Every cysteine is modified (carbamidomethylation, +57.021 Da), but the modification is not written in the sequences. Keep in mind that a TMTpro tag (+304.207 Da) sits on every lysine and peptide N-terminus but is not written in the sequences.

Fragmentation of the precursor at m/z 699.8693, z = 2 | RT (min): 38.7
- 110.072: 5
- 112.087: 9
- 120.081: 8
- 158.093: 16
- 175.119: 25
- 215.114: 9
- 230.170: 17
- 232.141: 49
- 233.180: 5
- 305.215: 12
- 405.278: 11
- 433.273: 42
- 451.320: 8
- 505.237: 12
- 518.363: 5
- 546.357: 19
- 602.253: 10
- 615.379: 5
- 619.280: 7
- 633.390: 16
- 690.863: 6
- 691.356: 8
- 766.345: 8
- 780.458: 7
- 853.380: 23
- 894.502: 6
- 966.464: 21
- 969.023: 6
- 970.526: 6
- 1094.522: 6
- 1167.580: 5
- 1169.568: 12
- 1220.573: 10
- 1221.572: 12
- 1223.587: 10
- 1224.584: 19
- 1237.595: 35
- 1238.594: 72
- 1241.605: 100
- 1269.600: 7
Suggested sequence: QISFNGSEGR - 99%
Matched intensity: 50%
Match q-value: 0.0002
Protein: Chromodomain-helicase-DNA-binding protein 1 (CHD1, O14646)
Species: Homo sapiens
Order not fixed by the main ion series: G6-E8
Ion assignments: y1 175.119, y2 232.141, y5 505.237, y6 619.280, y7 766.345, y8 853.380, y9 966.464, b1 433.273, b2 546.357, b3 633.390, b4 780.458, b5 894.502, y1-NH3 158.093, y2-NH3 215.114, y6-NH3 602.253, b3-H2O 615.379, a1 405.278, a2 518.363, parent-H2O++ 690.863, parent-NH3++ 691.356, imm R-NH3 112.087, imm F 120.081, whole tag 305.215

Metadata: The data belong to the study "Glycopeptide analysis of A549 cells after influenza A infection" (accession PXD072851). Experimental condition: organism: Homo sapiens; influenza A virus; strain: A549; material: cells; fraction: F14. The peptides come from proteins digested with trypsin. Which fragmentation method? HCD.